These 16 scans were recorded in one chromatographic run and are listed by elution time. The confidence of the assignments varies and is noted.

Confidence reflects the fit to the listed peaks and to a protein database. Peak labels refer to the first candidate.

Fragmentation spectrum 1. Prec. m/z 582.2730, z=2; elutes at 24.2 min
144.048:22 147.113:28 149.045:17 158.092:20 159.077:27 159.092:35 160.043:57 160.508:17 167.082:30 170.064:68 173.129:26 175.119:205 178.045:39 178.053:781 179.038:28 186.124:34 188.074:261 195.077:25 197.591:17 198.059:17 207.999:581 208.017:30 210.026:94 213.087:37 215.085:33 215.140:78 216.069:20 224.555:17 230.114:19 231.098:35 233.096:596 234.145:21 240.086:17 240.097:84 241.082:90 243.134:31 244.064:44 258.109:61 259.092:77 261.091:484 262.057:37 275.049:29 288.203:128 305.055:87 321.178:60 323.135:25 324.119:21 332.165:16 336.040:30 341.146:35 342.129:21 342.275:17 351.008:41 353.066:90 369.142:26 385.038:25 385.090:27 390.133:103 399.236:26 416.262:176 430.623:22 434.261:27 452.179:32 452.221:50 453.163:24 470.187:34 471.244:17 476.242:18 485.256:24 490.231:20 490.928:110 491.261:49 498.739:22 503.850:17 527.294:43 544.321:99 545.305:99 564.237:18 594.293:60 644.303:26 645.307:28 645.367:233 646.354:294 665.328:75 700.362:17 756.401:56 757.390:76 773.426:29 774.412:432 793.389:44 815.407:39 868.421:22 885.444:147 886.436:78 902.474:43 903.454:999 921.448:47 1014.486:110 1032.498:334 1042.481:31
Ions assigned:
- 175.119: y1
- 288.203: y2
- 416.262: y3
- 545.305: y4
- 646.354: y5
- 774.412: y6
- 903.454: y7
- 1032.498: y8
- 261.091: b2
- 390.133: b3
- 158.092: y1-NH3
- 399.236: y3-NH3
- 527.294: y4-H2O
- 756.401: y6-H2O
- 757.390: y6-NH3
- 885.444: y7-H2O
- 886.436: y7-NH3
- 1014.486: y8-H2O
- 233.096: a2
- 213.087: internal-TQ[Deamidated]-H2O
- 230.114: internal-QT
- 231.098: internal-TQ[Deamidated]
- 240.097: internal-EQ-H2O
- 241.082: internal-EE-H2O
- 258.109: internal-EQ
- 259.092: internal-EE
Candidate: MEEQTQ[Deamidated]QIR
Confidence: 50%
Not ruled out: MEEQ[Deamidated]TQQIR (45%)
The fragments leave the site open.

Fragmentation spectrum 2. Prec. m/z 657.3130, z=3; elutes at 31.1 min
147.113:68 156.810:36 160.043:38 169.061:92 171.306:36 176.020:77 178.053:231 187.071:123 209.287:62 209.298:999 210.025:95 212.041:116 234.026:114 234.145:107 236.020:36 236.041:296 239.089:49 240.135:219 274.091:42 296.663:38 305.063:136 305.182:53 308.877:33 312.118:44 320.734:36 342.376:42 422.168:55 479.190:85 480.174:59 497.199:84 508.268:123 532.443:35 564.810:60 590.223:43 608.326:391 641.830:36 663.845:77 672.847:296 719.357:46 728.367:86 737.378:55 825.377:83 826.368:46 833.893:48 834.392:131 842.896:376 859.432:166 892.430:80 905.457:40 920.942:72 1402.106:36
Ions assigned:
- 147.113: y1
- 234.145: y2
- 305.182: y3
- 859.432: y8
- 508.268: y9^2
- 564.810: y10^2
- 608.326: y11^2
- 672.847: y12^2
- 842.896: y15^2
- 892.430: y16^2
- 920.942: y17^2
- 187.071: b2
- 663.845: y12-H2O^2
- 728.367: y13-NH3^2
- 833.893: y15-H2O^2
- 834.392: y15-NH3^2
- 169.061: b2-H2O
- 480.174: b5-H2O
- 312.118: internal-VD[Dehydrated]D
Candidate: EGVD[Dehydrated]DQESLRPSNQQASK
Confidence: 45%
Not ruled out: EGVDD[Dehydrated]QESLRPSNQQASK (45%)
The fragments leave the site open.

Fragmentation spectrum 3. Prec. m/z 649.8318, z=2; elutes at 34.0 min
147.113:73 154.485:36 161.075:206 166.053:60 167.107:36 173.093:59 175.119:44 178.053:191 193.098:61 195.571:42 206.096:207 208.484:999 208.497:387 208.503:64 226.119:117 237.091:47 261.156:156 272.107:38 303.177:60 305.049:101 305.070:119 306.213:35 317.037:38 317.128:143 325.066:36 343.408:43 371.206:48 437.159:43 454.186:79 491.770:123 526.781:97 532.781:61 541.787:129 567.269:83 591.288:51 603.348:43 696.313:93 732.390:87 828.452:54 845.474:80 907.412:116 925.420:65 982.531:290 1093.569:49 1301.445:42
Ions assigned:
- 147.113: y1
- 261.156: y2
- 603.348: y5
- 732.390: y6
- 845.474: y7
- 982.531: y8
- 491.770: y8^2
- 317.128: b2
- 454.186: b3
- 567.269: b4
- 696.313: b5
- 925.420: b7
- 828.452: y7-NH3
- 1093.569: y9-NH3
- 437.159: b3-NH3
- 907.412: b7-H2O
- 161.075: a1
Candidate: [Carbamidomethyl]-MQHLEQTLNK
Confidence: 70%

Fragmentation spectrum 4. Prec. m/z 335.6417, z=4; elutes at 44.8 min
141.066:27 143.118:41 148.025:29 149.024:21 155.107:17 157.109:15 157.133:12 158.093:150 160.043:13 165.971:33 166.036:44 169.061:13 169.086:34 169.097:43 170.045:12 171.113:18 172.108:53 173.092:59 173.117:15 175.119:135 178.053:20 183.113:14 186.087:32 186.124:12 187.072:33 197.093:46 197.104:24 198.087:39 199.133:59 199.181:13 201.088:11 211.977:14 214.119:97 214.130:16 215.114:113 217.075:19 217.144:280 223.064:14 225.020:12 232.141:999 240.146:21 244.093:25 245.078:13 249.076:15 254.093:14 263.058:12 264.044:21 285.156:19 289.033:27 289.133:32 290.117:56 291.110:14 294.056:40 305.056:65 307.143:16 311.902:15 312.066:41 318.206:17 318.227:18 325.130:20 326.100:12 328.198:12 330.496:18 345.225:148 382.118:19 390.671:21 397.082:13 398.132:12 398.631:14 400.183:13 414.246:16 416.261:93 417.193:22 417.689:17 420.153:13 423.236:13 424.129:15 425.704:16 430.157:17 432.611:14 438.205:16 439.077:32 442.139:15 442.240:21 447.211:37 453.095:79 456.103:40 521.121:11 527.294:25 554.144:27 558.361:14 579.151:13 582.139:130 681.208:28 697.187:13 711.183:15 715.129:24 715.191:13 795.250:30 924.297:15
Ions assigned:
- 175.119: y1
- 232.141: y2
- 345.225: y3
- 173.117: y3^2
- 416.261: y4
- 214.119: b2
- 285.156: b3
- 453.095: b4
- 582.139: b5
- 681.208: b6
- 795.250: b8
- 924.297: b9
- 157.109: y1-H2O
- 158.093: y1-NH3
- 214.130: y2-H2O
- 215.114: y2-NH3
- 328.198: y3-NH3
- 527.294: y5-H2O
- 197.093: b2-NH3
- 186.124: a2
- 554.144: a5
- 143.118: internal-LG-CO
- 169.061: internal-GE-H2O
- 171.113: internal-LG
- 173.092: internal-EA-CO
- 186.087: internal-NA
- 187.072: internal-GE
- 201.088: internal-EA
- 244.093: internal-GGE
Candidate: VNADEVGGEALGR with an iron(III) ion in place of three protons (+52.911 Da); the site is not settled
Confidence: 90%

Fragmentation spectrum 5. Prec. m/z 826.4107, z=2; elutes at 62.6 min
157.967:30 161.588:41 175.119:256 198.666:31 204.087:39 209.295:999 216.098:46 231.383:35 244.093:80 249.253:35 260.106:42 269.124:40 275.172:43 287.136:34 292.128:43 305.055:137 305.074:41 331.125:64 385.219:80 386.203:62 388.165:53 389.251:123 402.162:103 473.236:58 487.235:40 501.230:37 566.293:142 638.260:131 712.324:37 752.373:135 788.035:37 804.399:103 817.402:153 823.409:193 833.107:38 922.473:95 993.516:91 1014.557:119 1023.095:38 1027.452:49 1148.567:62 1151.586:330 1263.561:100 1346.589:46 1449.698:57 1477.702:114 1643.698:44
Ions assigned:
- 275.172: y2
- 566.293: y4
- 752.373: y5
- 823.409: y6
- 922.473: y7
- 993.516: y8
- 1151.586: y10
- 287.136: b3
- 402.162: b4
- 501.230: b5
- 385.219: y3-H2O
- 386.203: y3-NH3
- 269.124: b3-H2O
- 712.324: b8-H2O
- 473.236: a5
- 817.402: prec-H2O^2
- 331.125: internal-SQD
Candidate: ASQDVGTAVAWYQQK
Confidence: 90%

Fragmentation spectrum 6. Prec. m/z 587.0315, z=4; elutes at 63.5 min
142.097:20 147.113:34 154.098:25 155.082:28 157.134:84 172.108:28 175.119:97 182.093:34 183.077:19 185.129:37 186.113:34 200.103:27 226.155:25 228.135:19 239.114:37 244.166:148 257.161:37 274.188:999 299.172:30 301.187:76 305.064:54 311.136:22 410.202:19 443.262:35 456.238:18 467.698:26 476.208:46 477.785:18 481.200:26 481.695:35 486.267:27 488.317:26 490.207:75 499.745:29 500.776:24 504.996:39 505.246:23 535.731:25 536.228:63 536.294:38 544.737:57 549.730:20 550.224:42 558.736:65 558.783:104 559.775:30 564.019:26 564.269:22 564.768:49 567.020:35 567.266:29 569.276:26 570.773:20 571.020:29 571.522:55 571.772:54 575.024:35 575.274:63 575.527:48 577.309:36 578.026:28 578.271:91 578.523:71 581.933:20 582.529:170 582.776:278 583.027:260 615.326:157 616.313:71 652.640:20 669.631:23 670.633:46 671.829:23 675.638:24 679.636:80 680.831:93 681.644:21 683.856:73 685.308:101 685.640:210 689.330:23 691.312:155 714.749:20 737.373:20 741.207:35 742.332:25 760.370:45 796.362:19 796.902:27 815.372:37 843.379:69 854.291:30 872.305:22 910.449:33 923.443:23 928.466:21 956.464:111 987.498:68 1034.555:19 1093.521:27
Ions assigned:
- 175.119: y1
- 274.188: y2
- 486.267: y4
- 558.783: y9^2
- 615.326: y10^2
- 683.856: y11^2
- 456.238: y11^3
- 796.902: y13^2
- 200.103: b2
- 558.736: b10^2
- 691.312: b18^3
- 257.161: y2-NH3
- 499.745: y8-NH3^2
- 182.093: b2-H2O
- 183.077: b2-NH3
- 549.730: b10-H2O^2
- 550.224: b10-NH3^2
- 172.108: a2
- 582.529: prec-H2O^4
- 582.776: prec-NH3^4
- 583.027: prec-NH3^4+i
Candidate: QAEVSSIPEHLTNC[Carbamidomethyl]VRPDVR, carrying a calcium ion in place of two protons (+37.947 Da) at an undetermined site
Confidence: 40%

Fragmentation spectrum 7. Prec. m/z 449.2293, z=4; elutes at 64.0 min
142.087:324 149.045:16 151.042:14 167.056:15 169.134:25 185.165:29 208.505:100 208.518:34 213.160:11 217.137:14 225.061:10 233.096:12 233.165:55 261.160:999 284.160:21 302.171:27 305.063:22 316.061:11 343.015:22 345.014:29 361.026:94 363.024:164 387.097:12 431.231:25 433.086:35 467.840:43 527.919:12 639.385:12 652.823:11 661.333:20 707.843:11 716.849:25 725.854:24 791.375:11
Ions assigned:
- 661.333: y13^2
- 725.854: y14^2
- 791.375: y15^2
- 527.919: y15^3
- 213.160: b2
- 652.823: y13-NH3^2
- 716.849: y14-H2O^2
- 185.165: a2
Candidate: VLMEGVRPSNADALVGK with a calcium ion in place of two protons (+37.947 Da) (unlocalised)
Confidence: 40%

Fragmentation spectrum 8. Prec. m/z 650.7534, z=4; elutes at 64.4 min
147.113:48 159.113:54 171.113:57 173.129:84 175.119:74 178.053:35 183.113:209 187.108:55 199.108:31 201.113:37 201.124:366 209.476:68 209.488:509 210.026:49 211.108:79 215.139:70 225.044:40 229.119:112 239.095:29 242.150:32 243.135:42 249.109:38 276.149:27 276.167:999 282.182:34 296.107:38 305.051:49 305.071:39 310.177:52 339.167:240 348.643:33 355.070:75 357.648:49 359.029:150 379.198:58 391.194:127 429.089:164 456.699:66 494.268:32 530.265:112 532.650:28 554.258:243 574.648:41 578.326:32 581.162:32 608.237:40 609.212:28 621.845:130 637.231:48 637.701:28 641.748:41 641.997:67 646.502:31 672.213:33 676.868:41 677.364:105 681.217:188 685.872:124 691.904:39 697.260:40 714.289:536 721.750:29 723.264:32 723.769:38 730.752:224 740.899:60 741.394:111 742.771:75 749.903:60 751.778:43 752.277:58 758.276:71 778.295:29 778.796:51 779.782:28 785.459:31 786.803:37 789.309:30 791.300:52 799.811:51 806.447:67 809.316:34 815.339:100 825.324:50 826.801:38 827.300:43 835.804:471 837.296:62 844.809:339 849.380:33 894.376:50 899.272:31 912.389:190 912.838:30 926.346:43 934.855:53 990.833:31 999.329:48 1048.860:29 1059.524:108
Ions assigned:
- 175.119: y1
- 276.167: y2
- 391.194: y3
- 554.258: y4
- 714.289: y5
- 357.648: y5^2
- 815.339: y6
- 912.389: y7
- 456.699: y7^2
- 697.260: y12^2
- 229.119: b2
- 348.643: y5-H2O^2
- 894.376: y7-H2O
- 211.108: b2-H2O
- 310.177: b3-H2O
- 201.124: a2
- 646.502: prec-NH3^4
- 637.231: internal-PTC[Carbamidomethyl]YD
Candidate: EVVSLTEEC[Carbamidomethyl]C[Carbamidomethyl]AEGADPTC[Carbamidomethyl]YDTR and a calcium ion in place of two protons (+37.947 Da), position not fixed by the fragments
Confidence: 40%

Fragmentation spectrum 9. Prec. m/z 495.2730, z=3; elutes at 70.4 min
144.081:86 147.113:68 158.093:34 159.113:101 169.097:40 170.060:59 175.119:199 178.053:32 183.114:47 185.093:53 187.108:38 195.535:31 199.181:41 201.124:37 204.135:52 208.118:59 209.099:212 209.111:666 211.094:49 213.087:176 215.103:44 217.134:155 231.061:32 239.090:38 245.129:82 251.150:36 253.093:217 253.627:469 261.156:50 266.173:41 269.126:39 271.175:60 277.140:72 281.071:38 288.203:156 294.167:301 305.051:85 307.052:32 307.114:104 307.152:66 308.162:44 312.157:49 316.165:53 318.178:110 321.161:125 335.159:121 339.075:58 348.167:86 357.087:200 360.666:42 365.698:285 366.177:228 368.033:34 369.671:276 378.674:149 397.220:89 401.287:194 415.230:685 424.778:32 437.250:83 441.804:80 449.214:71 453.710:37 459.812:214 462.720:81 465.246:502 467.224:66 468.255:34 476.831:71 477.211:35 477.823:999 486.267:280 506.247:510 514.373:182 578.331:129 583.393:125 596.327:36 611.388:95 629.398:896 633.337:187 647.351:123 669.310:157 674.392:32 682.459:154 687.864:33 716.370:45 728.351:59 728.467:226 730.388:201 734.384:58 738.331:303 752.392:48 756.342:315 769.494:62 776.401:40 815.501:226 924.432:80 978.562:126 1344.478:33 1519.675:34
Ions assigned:
- 175.119: y1
- 288.203: y2
- 401.287: y3
- 514.373: y4
- 629.398: y5
- 728.467: y6
- 815.501: y7
- 978.562: y8
- 294.167: b2
- 506.247: b4
- 253.627: b4^2
- 669.310: b5
- 335.159: b5^2
- 756.342: b6
- 378.674: b6^2
- 158.093: y1-NH3
- 271.175: y2-NH3
- 611.388: y5-H2O
- 277.140: b2-NH3
- 187.108: b3-H2O^2
- 738.331: b6-H2O
- 369.671: b6-H2O^2
- 477.211: b8-NH3^2
- 266.173: a2
- 728.351: a6
Candidate: RHPDYSVS[Formyl]LLLR
Confidence: 90%

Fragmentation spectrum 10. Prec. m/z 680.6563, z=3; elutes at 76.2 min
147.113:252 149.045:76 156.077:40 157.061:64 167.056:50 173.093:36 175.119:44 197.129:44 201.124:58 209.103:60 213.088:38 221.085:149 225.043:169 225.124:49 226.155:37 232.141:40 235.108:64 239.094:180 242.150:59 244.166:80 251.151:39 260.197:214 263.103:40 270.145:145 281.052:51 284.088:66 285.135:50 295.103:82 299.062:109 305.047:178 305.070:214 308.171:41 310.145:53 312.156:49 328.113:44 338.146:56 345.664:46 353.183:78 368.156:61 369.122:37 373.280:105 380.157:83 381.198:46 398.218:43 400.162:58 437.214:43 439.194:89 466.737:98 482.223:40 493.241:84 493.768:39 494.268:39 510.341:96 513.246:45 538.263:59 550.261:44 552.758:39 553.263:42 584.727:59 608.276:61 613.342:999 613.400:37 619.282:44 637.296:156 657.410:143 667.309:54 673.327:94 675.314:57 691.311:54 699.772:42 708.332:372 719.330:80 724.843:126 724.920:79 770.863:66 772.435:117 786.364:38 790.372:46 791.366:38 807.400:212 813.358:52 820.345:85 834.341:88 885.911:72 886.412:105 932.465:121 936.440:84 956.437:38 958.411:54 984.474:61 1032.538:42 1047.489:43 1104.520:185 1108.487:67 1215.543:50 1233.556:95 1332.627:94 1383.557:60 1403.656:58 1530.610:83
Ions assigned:
- 147.113: y1
- 260.197: y2
- 373.280: y3
- 510.341: y4
- 657.410: y5
- 772.435: y6
- 932.465: y7
- 466.737: y7^2
- 1047.489: y8
- 1104.520: y9
- 552.758: y9^2
- 1233.556: y10
- 1332.627: y11
- 1403.656: y12
- 770.863: y13^2
- 885.911: y15^2
- 157.061: b1
- 270.145: b2
- 637.296: b5
- 708.332: b6
- 807.400: b7
- 936.440: b8
- 1108.487: b10
- 1383.557: b12
- 1530.610: b13
- 834.341: b14^2
- 1215.543: y10-H2O
- 608.276: y10-H2O^2
- 353.183: b3-H2O
- 482.223: b4-H2O
- 619.282: b5-H2O
- 310.145: b5-H2O^2
- 691.311: b6-NH3
- 345.664: b6-H2O^2
- 790.372: b7-NH3
- 242.150: a2
- 209.103: internal-HA
- 235.108: internal-DF-CO
- 251.151: internal-HI
- 263.103: internal-DF
- 285.135: internal-FH
- 308.171: internal-HAV
- 338.146: internal-EHA
- 368.156: internal-TEH
- 398.218: internal-FHI
- 400.162: internal-DFH
- 437.214: internal-EHAV
- 439.194: internal-TEHA
- 513.246: internal-DFHI
- 553.263: y9^2+i
- 886.412: y15^2+i
Candidate: [Formyl]-QLTEHAVEGDC[Carbamidomethyl]DFHILK
Confidence: 90%

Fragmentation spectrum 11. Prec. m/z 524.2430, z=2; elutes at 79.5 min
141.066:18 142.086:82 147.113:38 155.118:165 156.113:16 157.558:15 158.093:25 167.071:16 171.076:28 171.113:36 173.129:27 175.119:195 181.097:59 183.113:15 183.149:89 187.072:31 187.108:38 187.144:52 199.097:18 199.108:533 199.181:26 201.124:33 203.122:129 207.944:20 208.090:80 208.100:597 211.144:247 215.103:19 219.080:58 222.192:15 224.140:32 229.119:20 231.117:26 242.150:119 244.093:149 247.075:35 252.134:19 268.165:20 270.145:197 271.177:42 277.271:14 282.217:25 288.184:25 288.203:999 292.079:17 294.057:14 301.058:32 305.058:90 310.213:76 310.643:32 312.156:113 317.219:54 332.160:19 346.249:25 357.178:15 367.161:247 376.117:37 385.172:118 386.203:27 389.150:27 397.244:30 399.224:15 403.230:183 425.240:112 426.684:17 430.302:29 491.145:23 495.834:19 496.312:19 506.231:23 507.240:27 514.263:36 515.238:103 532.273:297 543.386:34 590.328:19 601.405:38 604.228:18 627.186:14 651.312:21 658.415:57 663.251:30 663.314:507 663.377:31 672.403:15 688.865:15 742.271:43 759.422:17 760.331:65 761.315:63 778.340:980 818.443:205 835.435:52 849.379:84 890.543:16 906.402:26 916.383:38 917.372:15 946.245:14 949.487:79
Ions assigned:
- 175.119: y1
- 288.203: y2
- 403.230: y3
- 532.273: y4
- 663.314: y5
- 332.160: y5^2
- 778.340: y6
- 849.379: y7
- 906.402: y8
- 142.086: b1
- 199.108: b2
- 270.145: b3
- 385.172: b4
- 158.093: y1-NH3
- 271.177: y2-NH3
- 386.203: y3-NH3
- 514.263: y4-H2O
- 760.331: y6-H2O
- 761.315: y6-NH3
- 181.097: b2-H2O
- 252.134: b3-H2O
- 367.161: b4-H2O
- 742.271: b7-H2O
- 171.113: a2
- 242.150: a3
- 357.178: a4
- 515.238: prec-H2O^2
- 187.072: internal-AD
- 201.124: internal-DL-CO
- 219.080: internal-DM-CO
- 229.119: internal-DL
- 244.093: internal-GAD
- 247.075: internal-DM
- 376.117: internal-DME
- 491.145: internal-DMED
Candidate: [Formyl]-LGADMEDLR
Confidence: 90%

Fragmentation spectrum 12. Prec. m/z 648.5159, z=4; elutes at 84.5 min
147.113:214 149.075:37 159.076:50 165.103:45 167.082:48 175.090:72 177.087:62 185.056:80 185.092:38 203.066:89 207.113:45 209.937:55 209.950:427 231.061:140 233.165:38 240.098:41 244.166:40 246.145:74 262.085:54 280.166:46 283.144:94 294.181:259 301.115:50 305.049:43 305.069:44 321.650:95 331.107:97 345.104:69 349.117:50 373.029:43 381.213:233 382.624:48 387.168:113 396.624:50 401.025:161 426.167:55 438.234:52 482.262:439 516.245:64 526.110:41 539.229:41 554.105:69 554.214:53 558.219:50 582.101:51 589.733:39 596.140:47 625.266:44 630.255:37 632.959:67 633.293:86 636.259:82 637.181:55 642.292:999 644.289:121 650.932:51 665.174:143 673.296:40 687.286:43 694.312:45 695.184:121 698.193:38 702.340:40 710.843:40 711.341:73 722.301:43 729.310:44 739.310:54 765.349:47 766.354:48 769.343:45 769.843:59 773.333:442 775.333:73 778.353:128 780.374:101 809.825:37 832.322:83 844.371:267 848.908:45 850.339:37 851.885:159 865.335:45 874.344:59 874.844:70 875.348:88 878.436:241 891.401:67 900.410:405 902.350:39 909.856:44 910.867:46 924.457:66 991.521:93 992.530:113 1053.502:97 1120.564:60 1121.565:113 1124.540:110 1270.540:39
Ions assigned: none made
Candidate: no reliable match

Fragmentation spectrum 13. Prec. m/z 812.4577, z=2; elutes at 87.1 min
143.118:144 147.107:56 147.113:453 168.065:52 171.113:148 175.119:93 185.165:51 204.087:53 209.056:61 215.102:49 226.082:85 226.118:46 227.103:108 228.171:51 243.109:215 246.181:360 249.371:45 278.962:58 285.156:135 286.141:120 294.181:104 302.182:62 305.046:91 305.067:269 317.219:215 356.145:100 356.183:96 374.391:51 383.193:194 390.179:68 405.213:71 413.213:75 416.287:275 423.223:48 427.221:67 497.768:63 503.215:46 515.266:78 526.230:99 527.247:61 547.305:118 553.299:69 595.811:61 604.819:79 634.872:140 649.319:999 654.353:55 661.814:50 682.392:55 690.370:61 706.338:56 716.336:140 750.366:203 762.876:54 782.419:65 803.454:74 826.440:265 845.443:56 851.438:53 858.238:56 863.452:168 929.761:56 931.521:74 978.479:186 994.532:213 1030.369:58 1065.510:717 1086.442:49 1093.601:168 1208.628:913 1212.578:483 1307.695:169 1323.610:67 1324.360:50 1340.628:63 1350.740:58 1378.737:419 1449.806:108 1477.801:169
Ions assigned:
- 147.113: y1
- 246.181: y2
- 317.219: y3
- 416.287: y4
- 634.872: y13^2
- 356.183: b3
- 427.221: b4
- 682.392: b6
- 826.440: b8
- 994.532: b10
- 497.768: b10^2
- 1093.601: b11
- 547.305: b11^2
- 1208.628: b12
- 604.819: b12^2
- 1307.695: b13
- 654.353: b13^2
- 1378.737: b14
- 1477.801: b15
- 228.171: y2-H2O
- 405.213: b8-NH3^2
- 595.811: b12-H2O^2
- 1350.740: a14
- 1449.806: a15
- 803.454: prec-H2O^2
- 286.141: internal-DAV
- 383.193: internal-PAVD
- 553.299: internal-PAVDVA
Candidate: [Formyl]-VLDAVRGSPAVDVAVK
Confidence: 70%

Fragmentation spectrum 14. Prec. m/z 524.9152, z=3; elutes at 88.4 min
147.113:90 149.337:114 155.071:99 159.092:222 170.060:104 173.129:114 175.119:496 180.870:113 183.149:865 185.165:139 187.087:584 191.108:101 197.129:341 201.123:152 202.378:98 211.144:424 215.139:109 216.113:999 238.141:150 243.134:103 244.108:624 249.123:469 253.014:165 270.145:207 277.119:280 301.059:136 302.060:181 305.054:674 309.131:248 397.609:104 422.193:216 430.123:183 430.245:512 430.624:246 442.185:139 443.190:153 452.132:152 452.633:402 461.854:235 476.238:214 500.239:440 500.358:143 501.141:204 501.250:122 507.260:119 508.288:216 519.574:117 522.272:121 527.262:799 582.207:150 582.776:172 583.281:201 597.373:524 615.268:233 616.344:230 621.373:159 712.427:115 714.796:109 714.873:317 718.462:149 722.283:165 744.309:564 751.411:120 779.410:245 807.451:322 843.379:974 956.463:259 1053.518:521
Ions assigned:
- 175.119: y1
- 500.239: y3
- 615.268: y4
- 744.309: y5
- 843.379: y6
- 422.193: y6^2
- 956.463: y7
- 1053.518: y8
- 527.262: y8^2
- 244.108: b2
- 582.776: y9-H2O^2
- 216.113: a2
- 159.092: immonium W
- 583.281: y9-H2O^2+i
Candidate: GWFEPIVEDMH[Carbamidomethyl]R
Confidence: 55%
Not ruled out: GWFEPIVEDM[Carbamidomethyl]HR (15%)
The fragments leave the site open.

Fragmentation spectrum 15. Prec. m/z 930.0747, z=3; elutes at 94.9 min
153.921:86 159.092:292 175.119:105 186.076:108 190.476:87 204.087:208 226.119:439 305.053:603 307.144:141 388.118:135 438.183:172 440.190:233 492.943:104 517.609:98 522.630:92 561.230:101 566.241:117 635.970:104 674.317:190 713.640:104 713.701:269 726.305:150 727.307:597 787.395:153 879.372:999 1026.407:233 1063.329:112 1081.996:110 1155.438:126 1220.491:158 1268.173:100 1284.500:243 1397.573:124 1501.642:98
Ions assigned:
- 307.144: y2
- 438.183: y3
- 566.241: y4
- 879.372: y7
- 440.190: y7^2
- 1026.407: y8
- 1155.438: y9
- 1284.500: y10
- 1397.573: y11
- 561.230: b5
- 674.317: b6
- 787.395: b7
- 1220.491: y10-CH4SO
- 226.119: internal-PQ
- 159.092: immonium W
Candidate: GDPQYLLDSNTWIEEM[Oxidation]PSEQMC[Carbamidomethyl]K picked at isotope +1
Confidence: 98%

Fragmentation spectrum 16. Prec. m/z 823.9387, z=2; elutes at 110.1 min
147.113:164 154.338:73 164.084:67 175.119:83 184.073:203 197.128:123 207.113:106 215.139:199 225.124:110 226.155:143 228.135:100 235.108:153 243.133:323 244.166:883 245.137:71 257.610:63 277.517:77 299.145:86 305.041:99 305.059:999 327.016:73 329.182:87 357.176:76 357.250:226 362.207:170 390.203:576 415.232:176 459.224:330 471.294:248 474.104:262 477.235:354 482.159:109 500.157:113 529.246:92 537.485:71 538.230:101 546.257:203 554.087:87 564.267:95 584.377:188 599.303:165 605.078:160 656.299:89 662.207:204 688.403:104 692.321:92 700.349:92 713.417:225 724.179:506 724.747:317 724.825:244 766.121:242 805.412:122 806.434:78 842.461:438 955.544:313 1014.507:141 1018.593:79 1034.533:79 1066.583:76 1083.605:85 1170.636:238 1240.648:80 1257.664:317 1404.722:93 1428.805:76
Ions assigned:
- 147.113: y1
- 244.166: y2
- 357.250: y3
- 471.294: y4
- 584.377: y5
- 713.417: y6
- 842.461: y7
- 955.544: y8
- 1083.605: y9
- 1170.636: y10
- 1257.664: y11
- 243.133: b2
- 390.203: b3
- 477.235: b4
- 564.267: b5
- 692.321: b6
- 805.412: b7
- 226.155: y2-H2O
- 1066.583: y9-NH3
- 1240.648: y11-NH3
- 225.124: b2-H2O
- 459.224: b4-H2O
- 546.257: b5-H2O
- 215.139: a2
- 362.207: a3
- 207.113: internal-FS-CO
- 228.135: internal-LN
- 235.108: internal-FS
- 329.182: internal-SQI
- 357.176: internal-ELN
Candidate: [Formyl]-TLFSSQIEELNLPK
Confidence: 90%

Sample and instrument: The sample derives from Mus musculus. 5 µL CSF digested with LysC/trypsin in ammonium bicarbonate with deoxycholate, reduced and alkylated, STAGE-tip C18 desalting; EASY-nLC 1000, 120 min gradient, Q Exactive HF, DDA and DIA; label-free quantification. The sample: material: cerebrospinal fluid. Peptides were produced with trypsin as the protease. Instrument = Q Exactive HF; fragmentation = HCD.